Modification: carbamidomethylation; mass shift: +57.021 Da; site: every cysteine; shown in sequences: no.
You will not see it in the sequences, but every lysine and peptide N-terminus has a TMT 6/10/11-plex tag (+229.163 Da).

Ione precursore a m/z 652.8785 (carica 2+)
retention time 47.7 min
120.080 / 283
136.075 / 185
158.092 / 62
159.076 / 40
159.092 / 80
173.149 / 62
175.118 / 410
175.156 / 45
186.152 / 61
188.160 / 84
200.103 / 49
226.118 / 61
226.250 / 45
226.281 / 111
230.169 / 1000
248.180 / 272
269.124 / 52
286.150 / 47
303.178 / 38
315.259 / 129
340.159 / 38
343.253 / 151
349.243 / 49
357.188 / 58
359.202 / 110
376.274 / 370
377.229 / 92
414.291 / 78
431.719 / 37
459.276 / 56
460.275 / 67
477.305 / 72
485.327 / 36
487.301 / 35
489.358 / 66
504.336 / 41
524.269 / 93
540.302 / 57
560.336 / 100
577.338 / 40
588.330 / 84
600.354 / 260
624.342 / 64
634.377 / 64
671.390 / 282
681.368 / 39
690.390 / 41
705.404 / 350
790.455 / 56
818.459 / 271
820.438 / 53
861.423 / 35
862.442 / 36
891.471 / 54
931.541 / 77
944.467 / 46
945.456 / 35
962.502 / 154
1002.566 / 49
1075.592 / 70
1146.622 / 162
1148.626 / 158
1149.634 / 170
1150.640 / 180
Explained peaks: 120.08 immonium F, 158.09 y1-NH3, 175.12 y1, 230.17 whole tag, 286.15 y2-NH3, 303.18 y2, 315.26 a1, 343.25 b1, 357.19 y3-NH3, 414.29 b2, 485.33 b3, 487.30 y4, 600.35 b4, 671.39 b5, 705.40 y6, 818.46 b6, 820.44 y7, 891.47 y8, 931.54 b7, 962.50 y9
Suggested sequence: LAAN[+0.9840]AFLAQR (99%)
Formula: C56[13C]4H98N15[15N]O16
Calculated monoisotopic mass: 1303.7451 Da
Precursor mass error: -2.1 ppm
Bond coverage: 9 of 9
Taxon: Homo sapiens
Residues the ladder does not order: none

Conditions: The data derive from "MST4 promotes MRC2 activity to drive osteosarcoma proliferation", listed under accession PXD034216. Sample organism: Homo sapiens. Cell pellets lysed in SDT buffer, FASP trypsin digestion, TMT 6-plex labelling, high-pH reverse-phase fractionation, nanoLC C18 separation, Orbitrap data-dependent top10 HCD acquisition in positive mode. Sample details: strain: SaOS-2; material: osteosarcoma cells; tmt mix: MST4 overexpression and empty vector control, three replicates each. Cleaved with trypsin. The peptide ions were fragmented by HCD; the mass spectrometer was Orbitrap Fusion.